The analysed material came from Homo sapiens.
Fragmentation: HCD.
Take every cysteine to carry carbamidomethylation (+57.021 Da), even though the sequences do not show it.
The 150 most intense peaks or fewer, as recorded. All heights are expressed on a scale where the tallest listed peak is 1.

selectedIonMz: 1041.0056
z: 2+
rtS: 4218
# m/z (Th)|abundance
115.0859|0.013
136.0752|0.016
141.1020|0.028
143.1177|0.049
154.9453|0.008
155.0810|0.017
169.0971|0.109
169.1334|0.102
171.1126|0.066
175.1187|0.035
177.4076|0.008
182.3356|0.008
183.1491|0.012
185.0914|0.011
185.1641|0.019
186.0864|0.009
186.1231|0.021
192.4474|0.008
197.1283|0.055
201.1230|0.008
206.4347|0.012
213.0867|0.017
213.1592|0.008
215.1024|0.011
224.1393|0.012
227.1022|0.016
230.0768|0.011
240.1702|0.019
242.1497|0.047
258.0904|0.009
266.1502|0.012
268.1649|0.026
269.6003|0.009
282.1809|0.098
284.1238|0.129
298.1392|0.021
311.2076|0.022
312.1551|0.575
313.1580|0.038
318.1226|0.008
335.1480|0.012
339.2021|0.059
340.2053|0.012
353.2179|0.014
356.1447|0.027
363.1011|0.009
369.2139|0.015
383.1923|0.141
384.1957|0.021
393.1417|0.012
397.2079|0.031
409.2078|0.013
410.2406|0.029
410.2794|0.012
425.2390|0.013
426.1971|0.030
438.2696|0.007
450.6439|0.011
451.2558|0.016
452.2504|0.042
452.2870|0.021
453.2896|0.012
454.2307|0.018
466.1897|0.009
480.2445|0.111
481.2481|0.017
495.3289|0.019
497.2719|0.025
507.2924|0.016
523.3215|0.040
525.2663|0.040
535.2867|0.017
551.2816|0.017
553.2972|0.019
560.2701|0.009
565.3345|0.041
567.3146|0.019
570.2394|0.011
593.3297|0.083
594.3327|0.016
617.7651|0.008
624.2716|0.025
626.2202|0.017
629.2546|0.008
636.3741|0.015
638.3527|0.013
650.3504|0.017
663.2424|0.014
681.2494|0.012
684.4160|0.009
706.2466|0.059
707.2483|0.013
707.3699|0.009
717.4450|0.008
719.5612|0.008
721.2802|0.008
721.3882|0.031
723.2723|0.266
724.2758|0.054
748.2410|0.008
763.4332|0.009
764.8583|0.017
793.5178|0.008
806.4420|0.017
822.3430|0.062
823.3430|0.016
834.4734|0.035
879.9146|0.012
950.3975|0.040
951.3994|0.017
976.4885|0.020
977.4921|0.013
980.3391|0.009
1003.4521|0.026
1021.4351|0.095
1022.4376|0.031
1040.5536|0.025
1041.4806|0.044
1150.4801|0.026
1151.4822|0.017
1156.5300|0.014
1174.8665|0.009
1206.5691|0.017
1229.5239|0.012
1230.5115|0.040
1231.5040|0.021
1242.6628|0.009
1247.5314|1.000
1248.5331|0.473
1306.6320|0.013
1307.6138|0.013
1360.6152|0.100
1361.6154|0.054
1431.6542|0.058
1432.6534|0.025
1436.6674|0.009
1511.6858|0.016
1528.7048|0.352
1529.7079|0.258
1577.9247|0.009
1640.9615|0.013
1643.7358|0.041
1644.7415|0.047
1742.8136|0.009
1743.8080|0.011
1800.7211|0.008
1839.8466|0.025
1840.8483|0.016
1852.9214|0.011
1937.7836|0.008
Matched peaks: 175.12 = y1 +R, 335.15 = y2 +C, 466.19 = y3 +M, 626.22 = y4 +C, 723.27 = y5 +P, 822.34 = y6 +V, 950.40 = y7 +Q, 1021.44 = y8 +A, 1150.48 = y9 +E, 1247.53 = y10 +P, 624.27 = y10^2+, 1360.62 = y11 +L, 1431.65 = y12 +A, 1528.70 = y13 +P, 764.86 = y13^2+, 1643.74 = y14 +D, 1742.81 = y15 +V, 1839.85 = y16 +P, 171.11 = b2 +GL, 242.15 = b3 +A, 339.20 = b4 +P, 438.27 = b5 +V, 553.30 = b6 +D, 650.35 = b7 +P, 721.39 = b8 +A, 834.47 = b9 +L, 318.12 = y2-NH3, 706.25 = y5-NH3, 1229.52 = y10-H2O, 1230.51 = y10-NH3, 1511.69 = y13-NH3, 224.14 = b3-H2O, 535.29 = b6-H2O, 143.12 = a2, 311.21 = a4, 141.10 = int. AP-CO, 169.10 = int. AP, 169.13 = int. PV-CO, 185.09 = int. DP-CO, 197.13 = int. PV, 213.09 = int. DP, 215.10 = int. VD, 227.10 = int. PE, 258.09 = int. PC, 268.16 = int. APV, 282.18 = int. LAP, 284.12 = int. DPA, 298.14 = int. PEA, 312.16 = int. PVD, 383.19 = int. APVD, 397.21 = int. DPAL, 409.21 = int. PVDP, 426.20 = int. PEAQ, 480.24 = int. PVDPA, 525.27 = int. PEAQV, 593.33 = int. PVDPAL, 313.16 = int. PVD 13C, 340.21 = b4 13C, 384.20 = int. APVD 13C, 481.25 = int. PVDPA 13C, 594.33 = int. PVDPAL 13C, 707.25 = y5-NH3 13C, 724.28 = y5 13C, 823.34 = y6 13C, 951.40 = y7 13C, 1022.44 = y8 13C, 1151.48 = y9 13C, 1231.50 = y10-NH3 13C, 1248.53 = y10 13C, 1361.62 = y11 13C, 1432.65 = y12 13C, 1529.71 = y13 13C, 1644.74 = y14 13C, 1743.81 = y15 13C, 1840.85 = y16 13C
Hits: {"GLAPVDPALPEAQVPCMCR": 0.99}
Elemental formula: C88H145N25O27S3 | Calculated monoisotopic mass: 2079.9904 Da | Share of listed intensity explained: 83% | Bond coverage: 17 of 18 | From protein: Laminin subunit alpha-5 (LAMA5, O15230) | Residues: 729-747 | Taxon: Homo sapiens